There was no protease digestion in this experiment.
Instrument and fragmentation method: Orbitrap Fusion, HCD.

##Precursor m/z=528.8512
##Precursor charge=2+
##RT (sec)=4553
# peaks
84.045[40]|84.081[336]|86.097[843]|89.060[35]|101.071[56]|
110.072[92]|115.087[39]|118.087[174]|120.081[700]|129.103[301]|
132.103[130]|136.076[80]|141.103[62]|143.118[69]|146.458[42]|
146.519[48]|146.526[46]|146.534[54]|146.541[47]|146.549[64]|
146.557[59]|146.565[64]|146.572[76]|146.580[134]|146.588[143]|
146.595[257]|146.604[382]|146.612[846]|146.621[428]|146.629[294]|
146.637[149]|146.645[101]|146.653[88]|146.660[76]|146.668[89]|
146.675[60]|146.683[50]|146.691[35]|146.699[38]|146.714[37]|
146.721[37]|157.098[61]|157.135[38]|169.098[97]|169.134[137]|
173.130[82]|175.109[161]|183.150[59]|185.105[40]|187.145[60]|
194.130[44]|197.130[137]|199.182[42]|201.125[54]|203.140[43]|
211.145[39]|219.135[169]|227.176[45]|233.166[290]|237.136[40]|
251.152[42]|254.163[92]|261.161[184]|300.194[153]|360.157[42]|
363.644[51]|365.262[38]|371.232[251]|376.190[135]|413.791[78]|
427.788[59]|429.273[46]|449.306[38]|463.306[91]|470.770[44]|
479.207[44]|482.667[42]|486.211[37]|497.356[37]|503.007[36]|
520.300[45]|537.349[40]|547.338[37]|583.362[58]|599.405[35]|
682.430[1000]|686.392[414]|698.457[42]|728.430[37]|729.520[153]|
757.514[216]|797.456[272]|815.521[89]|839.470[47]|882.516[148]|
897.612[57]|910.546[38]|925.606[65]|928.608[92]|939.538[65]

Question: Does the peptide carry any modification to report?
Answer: Nope.

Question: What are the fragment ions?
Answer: 132.10 = y(1) +L | 203.14 = y(2) +A | 300.19 = y(3) +P | 815.52 = y(7) | 928.61 = y(8) +L | 497.36 = b(4) | 757.51 = b(6) +FL | 427.79 = b(7)++ +P | 925.61 = b(8) +A | 463.31 = b(8)++ | 729.52 = a(6) | 897.61 = a(8) | 84.08 = Imm-K-NH3 | 86.10 = Imm-L/I | 120.08 = Imm-F

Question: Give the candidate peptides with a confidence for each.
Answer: KLVRFLPAL
Confidence in the match: firm, 99%
Other possibilities: none in contention
Looks chimeric with: FLDPRPLTV, 2+, precursor 529.31. Ions: 118.09 = y(1) | 219.14 = y(2) | 261.16 = b(2) | 376.19 = b(3) | 429.27 = y(4) | 682.43 = y(6) | 797.46 = y(7) | 910.55 = y(8)